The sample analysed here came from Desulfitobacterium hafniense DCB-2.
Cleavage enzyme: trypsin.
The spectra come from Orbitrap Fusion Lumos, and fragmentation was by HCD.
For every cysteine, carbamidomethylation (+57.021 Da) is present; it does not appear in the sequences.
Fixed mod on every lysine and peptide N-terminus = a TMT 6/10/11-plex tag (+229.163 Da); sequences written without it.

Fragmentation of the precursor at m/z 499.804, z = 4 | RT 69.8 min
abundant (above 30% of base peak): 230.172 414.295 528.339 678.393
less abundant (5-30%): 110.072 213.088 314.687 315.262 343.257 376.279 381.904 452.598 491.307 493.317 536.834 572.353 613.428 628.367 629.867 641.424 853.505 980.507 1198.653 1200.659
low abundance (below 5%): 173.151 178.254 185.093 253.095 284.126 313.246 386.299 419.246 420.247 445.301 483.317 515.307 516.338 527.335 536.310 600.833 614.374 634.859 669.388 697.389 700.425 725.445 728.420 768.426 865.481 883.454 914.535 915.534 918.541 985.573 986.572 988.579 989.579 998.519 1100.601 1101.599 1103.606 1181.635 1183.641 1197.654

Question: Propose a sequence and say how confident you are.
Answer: LANLPDASKHDK, probability 99%

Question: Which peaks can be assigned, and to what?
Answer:
* 110.072 = Imm-H
* 185.093 = int PD-CO
* 213.088 = int PD
* 230.172 = tag ion
* 253.095 = int HD
* 284.126 = int PDA
* 314.687 = y3++
* 315.262 = a1+
* 343.257 = b1+
* 376.279 = y1+
* 381.904 = y6+++
* 386.299 = a2+
* 414.295 = b2+
* 420.247 = y7+++
* 445.301 = int SK
* 452.598 = y8+++
* 491.307 = y2+
* 493.317 = y4++
* 516.338 = int ASK
* 528.339 = b3+
* 536.834 = y5++
* 572.353 = y6++
* 613.428 = a4+
* 628.367 = y3+
* 629.867 = y7++
* 641.424 = b4+
* 669.388 = y8-H2O++
* 678.393 = y8++
* 697.389 = int SKHD
* 728.420 = int PDASK
* 853.505 = b6+
* 865.481 = int PDASKH

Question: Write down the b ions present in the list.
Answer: b1, b2, b3, b4 and b6.

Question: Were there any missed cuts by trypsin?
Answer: Uncut after K9; total 1.

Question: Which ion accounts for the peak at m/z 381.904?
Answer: The identity of the m/z 381.904 peak is y6+++: the last 6 residues (ASKHDK), charge 3+.

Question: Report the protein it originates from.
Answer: Uncharacterized protein (Dhaf_2993, B8FYU3), residues 47 to 58.